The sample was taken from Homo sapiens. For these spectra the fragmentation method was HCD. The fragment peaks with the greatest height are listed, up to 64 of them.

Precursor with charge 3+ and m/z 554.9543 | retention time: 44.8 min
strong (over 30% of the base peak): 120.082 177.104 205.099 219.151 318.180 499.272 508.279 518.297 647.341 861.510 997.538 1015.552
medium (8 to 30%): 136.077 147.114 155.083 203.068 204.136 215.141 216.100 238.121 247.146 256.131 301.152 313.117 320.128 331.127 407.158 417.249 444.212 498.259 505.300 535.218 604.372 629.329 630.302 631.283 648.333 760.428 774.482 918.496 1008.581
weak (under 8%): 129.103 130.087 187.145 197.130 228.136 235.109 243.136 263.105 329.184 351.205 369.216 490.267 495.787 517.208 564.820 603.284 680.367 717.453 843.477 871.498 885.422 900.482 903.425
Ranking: {"GFDSQLPGTLETVNGK": "99%"}
Intensity explained: 72%; Backbone bonds with an ion: 13 of 15; From protein: Synaptotagmin-16 (SYT16, Q17RD7); Residues: 157-172
Peak annotations:
- 147.11: y1
- 204.14: y2
- 318.18: y3
- 417.25: y4
- 518.30: y5
- 647.34: y6
- 760.43: y7
- 918.50: y9
- 1015.55: y10
- 508.28: y10^2
- 564.82: y11^2
- 205.10: b2
- 320.13: b3
- 407.16: b4
- 535.22: b5
- 903.43: b9
- 129.10: y1-H2O
- 130.09: y1-NH3
- 301.15: y3-NH3
- 629.33: y6-H2O
- 900.48: y9-H2O
- 997.54: y10-H2O
- 499.27: y10-H2O^2
- 517.21: b5-H2O
- 631.28: b6-NH3
- 885.42: b9-H2O
- 177.10: a2
- 155.08: internal PG
- 187.15: internal TL-CO
- 197.13: internal TL-H2O
- 203.07: internal DS
- 215.14: internal TL
- 216.10: internal SQ
- 235.11: internal FD-CO
- 238.12: internal PGT-H2O
- 243.14: internal LE
- 256.13: internal PGT
- 263.11: internal FD
- 313.12: internal DSQ-H2O
- 329.18: internal SQL
- 331.13: internal DSQ
- 369.22: internal LPGT
- 444.21: internal DSQL
- 498.26: internal PGTLE
- 120.08: imm(F)